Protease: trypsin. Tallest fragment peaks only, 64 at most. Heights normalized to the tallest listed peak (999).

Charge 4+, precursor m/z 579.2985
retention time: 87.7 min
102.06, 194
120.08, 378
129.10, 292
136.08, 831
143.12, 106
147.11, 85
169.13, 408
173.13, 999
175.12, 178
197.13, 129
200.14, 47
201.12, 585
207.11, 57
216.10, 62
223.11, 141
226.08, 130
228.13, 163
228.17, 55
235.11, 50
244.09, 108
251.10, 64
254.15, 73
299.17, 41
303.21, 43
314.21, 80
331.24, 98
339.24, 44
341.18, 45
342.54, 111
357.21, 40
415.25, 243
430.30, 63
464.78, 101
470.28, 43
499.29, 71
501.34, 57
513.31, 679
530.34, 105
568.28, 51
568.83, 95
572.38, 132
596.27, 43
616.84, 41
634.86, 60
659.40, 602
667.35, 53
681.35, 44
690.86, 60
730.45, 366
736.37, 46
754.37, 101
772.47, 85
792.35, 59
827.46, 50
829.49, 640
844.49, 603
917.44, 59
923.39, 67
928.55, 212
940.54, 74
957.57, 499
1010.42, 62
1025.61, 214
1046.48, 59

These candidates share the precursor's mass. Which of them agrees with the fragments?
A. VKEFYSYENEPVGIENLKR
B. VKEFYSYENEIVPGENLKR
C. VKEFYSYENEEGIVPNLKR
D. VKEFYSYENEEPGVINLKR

Answer: A (VKEFYSYENEPVGIENLKR). b and y ions that find a matching peak: 18 for A, 13 for B, 14 for C and 13 for D.

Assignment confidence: very high
Fragment matches:
immonium E	102.06
immonium F	120.08
immonium Y	136.08
y1	175.12
y3-NH3++	200.14
b2	228.17
internal PVG	254.15
y2	303.21
y9+++	342.54
b3	357.21
y7++	415.25
y8++	464.78
y9++	513.31
y4	530.34
internal KEFY	568.28
y10-H2O++	568.83
y11++	634.86
b5	667.35
y12-NH3++	690.86
b6-H2O	736.37
b6	754.37
y6	772.47
y7	829.49
b7	917.44
y8	928.55
y9	1025.61
b8	1046.48
Probably mixed in: SILNASAAVALK [z=2] - y1 147.11, b2 201.12, b3 314.21, y4 430.30, b5 499.29, y5 501.34, y6 572.38, y8 730.45, b9 827.46, y9 844.49, y10 957.57